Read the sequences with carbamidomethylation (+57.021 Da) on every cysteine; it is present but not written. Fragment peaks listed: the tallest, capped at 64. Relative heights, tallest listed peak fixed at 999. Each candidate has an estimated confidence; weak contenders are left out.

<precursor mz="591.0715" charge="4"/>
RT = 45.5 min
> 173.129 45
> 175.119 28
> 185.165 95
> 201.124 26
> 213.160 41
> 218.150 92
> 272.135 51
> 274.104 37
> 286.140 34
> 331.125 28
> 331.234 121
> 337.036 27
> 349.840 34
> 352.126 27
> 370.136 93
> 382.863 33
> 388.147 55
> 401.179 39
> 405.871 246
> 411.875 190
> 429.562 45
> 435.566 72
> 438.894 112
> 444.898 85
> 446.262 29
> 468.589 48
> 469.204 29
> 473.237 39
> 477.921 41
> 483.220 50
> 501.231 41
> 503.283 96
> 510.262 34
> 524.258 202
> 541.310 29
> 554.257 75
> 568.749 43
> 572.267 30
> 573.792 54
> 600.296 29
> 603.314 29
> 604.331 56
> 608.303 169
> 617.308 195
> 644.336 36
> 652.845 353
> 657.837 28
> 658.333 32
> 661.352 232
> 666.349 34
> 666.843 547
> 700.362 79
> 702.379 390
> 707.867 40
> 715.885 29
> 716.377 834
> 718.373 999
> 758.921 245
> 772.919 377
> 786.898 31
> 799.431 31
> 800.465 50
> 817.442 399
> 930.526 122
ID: RDEAQRPGHVSVVIVGGTGDLAK, probability 0.99
Elemental formula: C100H169N33O33
Calculated mass: 2360.2561 Da
Mass error: +0.4 ppm
Share of listed intensity explained: 70%
Bonds covered: 15 of 22
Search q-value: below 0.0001
Taxon: Dicentrarchus labrax
Residues the ladder does not order: R1-D2, A4-H9, A22-K23
Annotation: 185.165 -> int VI-CO; 201.124 -> y2-NH3; 213.160 -> int VI; 218.150 -> y2; 272.135 -> b2; 274.104 -> int TGD; 286.140 -> int GDL; 331.125 -> int GTGD; 331.234 -> y3; 349.840 -> b9^3; 382.863 -> b10^3; 401.179 -> b3; 411.875 -> b11^3; 444.898 -> b12^3; 446.262 -> y4; 477.921 -> b13^3; 503.283 -> y5; 524.258 -> b9^2; 573.792 -> b10^2; 604.331 -> y6; 608.303 -> b11-H2O^2; 617.308 -> b11^2; 657.837 -> b12-H2O^2; 658.333 -> b12-NH3^2; 661.352 -> y7; 666.843 -> b12^2; 700.362 -> y8-H2O; 707.867 -> b13-NH3^2; 716.377 -> b13^2; 718.373 -> y8; 772.919 -> b14^2; 799.431 -> y9-H2O; 817.442 -> y9; 930.526 -> y10

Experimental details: The sample originates from Dicentrarchus labrax. Experimental condition: material: liver; time: 85 days of feeding. The digest was prepared with trypsin. The instrument used was Q Exactive.